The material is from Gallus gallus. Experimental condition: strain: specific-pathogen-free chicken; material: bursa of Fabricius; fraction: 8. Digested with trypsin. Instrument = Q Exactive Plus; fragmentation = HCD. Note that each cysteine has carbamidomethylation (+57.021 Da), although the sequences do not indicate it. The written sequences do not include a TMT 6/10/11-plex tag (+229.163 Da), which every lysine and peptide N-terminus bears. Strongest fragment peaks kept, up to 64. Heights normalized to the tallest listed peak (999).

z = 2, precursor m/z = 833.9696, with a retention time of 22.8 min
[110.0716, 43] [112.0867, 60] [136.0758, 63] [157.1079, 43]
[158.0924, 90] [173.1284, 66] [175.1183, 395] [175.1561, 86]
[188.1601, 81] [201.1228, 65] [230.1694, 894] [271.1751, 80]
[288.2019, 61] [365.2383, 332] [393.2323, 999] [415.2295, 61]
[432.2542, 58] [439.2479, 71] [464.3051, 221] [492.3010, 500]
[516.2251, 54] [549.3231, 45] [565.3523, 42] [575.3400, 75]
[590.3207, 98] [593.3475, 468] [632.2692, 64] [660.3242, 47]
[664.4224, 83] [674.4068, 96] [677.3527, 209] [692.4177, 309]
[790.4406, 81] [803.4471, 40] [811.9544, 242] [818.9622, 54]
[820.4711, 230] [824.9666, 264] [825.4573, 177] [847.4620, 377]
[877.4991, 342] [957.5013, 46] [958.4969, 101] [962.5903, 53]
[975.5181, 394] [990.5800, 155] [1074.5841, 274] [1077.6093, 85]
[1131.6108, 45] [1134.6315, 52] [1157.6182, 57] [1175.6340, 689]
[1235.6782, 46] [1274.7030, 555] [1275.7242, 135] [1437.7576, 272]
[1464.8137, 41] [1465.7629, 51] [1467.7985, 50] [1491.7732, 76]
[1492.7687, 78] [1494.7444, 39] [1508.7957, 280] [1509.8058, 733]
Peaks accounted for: 112.09 [immonium R-NH3], 136.08 [immonium Y], 157.11 [y1-H2O], 158.09 [y1-NH3], 173.13 [int(VT-CO)], 175.12 [y1], 201.12 [int(VT)], 230.17 [intact tag], 271.18 [y2-NH3], 288.20 [y2], 365.24 [a1], 393.23 [b1], 415.23 [y4-NH3], 432.25 [y4], 464.31 [a2], 492.30 [b2], 565.35 [a3], 575.34 [b3-H2O], 590.32 [y6], 593.35 [b3], 660.32 [y7-NH3], 664.42 [a4], 674.41 [b4-H2O], 677.35 [y7], 692.42 [b4], 790.44 [y8], 803.45 [b5-NH3], 820.47 [b5], 824.97 [precursor-H2O++], 825.46 [precursor-NH3++], 847.46 [y9], 877.50 [b6], 957.50 [y10-H2O], 958.50 [y10-NH3], 962.59 [a7], 975.52 [y10], 990.58 [b7], 1074.58 [y11], 1077.61 [b8], 1134.63 [b9], 1157.62 [y12-H2O], 1175.63 [y12], 1235.68 [b10], 1274.70 [y13]
Likeliest peptide: YVTVQGISGTGSLR
Match probability: 99%
PTMs: only the fixed ones
Chemical formula: C70[13C]4H124N19[15N]O23
Calculated mass: 1665.9253 Da
Explained intensity: 79%
Backbone bonds with an ion: 12 of 13
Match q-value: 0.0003
Observed mass: 1665.925 Da
Residues whose order the peaks leave open: G11-S12